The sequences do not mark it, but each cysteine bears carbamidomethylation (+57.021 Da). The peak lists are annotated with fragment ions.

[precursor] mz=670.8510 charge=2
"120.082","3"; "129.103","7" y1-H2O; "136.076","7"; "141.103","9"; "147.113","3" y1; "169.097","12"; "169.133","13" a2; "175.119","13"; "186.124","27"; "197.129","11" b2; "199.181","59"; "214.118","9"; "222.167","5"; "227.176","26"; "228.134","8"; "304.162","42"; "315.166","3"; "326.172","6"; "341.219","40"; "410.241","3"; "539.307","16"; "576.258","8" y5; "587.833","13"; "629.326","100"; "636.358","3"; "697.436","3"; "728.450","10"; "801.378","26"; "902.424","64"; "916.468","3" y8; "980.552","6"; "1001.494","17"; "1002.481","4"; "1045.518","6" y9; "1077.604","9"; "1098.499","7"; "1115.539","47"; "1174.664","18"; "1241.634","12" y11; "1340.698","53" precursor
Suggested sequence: VPVENLLGEENK, 90%
Formula: C58H97N15O21
Calculated mass: 1339.6983 Da
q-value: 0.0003
Observed mass: 1339.687 Da

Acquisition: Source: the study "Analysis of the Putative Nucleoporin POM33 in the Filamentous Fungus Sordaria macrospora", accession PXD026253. The sample was taken from Sordaria macrospora. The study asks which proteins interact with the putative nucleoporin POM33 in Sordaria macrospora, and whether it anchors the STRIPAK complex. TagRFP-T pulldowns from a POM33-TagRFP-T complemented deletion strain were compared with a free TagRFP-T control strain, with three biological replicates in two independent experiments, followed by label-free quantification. The sample: material: mycelium; medium: biomalt maize medium (BMM), liquid; time: 3 days growth; extract: anti-TagRFP-T pulldown, in-gel tryptic digest. Protein digestion was performed with trypsin. Run on Q Exactive HF. Multiply charged fragments may be listed at their singly charged m/z, since the data were charge-deconvoluted.